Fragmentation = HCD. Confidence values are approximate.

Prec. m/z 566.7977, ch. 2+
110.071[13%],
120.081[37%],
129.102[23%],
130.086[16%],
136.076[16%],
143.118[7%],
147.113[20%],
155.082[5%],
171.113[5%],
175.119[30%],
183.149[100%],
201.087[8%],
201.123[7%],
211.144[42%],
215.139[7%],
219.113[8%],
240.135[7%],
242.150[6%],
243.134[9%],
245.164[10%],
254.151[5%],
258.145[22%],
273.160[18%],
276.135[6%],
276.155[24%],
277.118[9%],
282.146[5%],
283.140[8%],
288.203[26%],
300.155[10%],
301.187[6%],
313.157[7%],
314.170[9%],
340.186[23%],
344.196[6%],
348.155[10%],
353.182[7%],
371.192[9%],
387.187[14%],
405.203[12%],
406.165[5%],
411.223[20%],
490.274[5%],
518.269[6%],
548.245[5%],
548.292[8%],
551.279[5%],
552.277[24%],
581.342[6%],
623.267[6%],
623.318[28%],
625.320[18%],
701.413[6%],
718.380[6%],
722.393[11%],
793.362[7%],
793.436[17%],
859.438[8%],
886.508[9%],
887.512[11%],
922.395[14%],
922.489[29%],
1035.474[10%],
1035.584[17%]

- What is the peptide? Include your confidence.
  PLEAVAFEEK (confidence 0.99)

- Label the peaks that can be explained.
  - Imm-F, 120.081
- y1-H2O, 129.102
- y1-NH3, 130.086
- internal AV-CO, 143.118
- y1, 147.113
- internal AV, 171.113
- a2, 183.149
- internal EA, 201.087
- b2, 211.144
- internal LE-CO, 215.139
- internal AF, 219.113
- internal AVA, 242.150
- internal LE, 243.134
- y2-H2O, 258.145
- y2, 276.155
- internal FE, 277.118
- internal EAV-H2O, 282.146
- internal EAV, 300.155
- internal LEA, 314.170
- b3, 340.186
- internal AFE, 348.155
- internal EAVA, 371.192
- y3-H2O, 387.187
- y3, 405.203
- b4, 411.223
- y9(2+), 518.269

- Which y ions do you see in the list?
  y1, y2, y3 and y9.

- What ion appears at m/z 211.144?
  The peak at m/z 211.144 is the ion b2, which here means the first 2 residues (PL), charge 1+.

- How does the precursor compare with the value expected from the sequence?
  The error is -0.3 ppm, given a calculated m/z of 566.7979.